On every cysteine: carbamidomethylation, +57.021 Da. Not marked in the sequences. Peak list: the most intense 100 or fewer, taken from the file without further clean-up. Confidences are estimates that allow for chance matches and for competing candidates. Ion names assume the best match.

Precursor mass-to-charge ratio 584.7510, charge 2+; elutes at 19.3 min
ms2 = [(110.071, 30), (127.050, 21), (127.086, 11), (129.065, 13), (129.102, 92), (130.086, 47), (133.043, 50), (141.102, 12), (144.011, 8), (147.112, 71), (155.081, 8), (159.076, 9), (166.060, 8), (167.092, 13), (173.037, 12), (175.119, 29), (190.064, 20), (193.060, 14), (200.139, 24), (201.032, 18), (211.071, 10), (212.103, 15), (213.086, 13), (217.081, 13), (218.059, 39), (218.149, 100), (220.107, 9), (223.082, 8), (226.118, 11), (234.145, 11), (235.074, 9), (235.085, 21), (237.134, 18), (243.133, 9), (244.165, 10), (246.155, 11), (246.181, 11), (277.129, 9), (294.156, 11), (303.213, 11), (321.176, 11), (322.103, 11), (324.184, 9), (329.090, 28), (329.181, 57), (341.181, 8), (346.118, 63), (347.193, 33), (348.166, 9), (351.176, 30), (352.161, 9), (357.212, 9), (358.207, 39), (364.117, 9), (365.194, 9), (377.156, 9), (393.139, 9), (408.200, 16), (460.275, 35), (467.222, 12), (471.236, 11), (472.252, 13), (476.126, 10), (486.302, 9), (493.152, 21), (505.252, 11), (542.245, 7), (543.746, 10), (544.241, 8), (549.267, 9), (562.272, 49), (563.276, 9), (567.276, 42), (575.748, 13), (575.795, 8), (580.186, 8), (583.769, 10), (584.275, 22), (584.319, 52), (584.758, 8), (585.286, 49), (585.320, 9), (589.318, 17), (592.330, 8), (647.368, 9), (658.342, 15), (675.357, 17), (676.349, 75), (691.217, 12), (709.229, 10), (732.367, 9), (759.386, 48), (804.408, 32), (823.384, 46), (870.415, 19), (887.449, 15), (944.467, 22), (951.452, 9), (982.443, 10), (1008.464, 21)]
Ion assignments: 147.112 (y(1) +K) | 218.149 (y(2) +A) | 347.193 (y(3) +E) | 460.275 (y(4) +I) | 589.318 (y(5) +E) | 676.349 (y(6) +S) | 823.384 (y(7) +M[Oxidation]) | 1008.464 (y(9) +GQ) | 218.059 (b(2) +CG) | 346.118 (b(3) +Q) | 493.152 (b(4) +M[Oxidation]) | 580.186 (b(5) +S) | 709.229 (b(6) +E) | 129.102 (y(1)-18) | 130.086 (y(1)-17) | 200.139 (y(2)-18) | 329.181 (y(3)-18) | 658.342 (y(6)-18) | 759.386 (y(7)-64) | 887.449 (y(8)-64) | 467.222 (y(8)-18^2+) | 944.467 (y(9)-64) | 329.090 (b(3)-17) | 476.126 (b(4)-17) | 691.217 (b(6)-18) | 133.043 (a(1)) | 190.064 (a(2)) | 575.748 (parent-18^2+) | 217.081 (SE internal) | 235.074 (M[Oxidation]S internal) | 243.133 (EI internal) | 364.117 (M[Oxidation]SE internal)
Proposed sequence: CGQM[Oxidation]SEIEAK (confidence 99%)
PTMs: oxidation on M4 | Elemental formula: C45H77N13O19S2 | Share of listed intensity explained: 51% | Backbone bonds with an ion: 9 of 9 | Taxon: Homo sapiens | Measured neutral mass: 1167.487 Da

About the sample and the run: Origin (species): Homo sapiens. These are HCD spectra.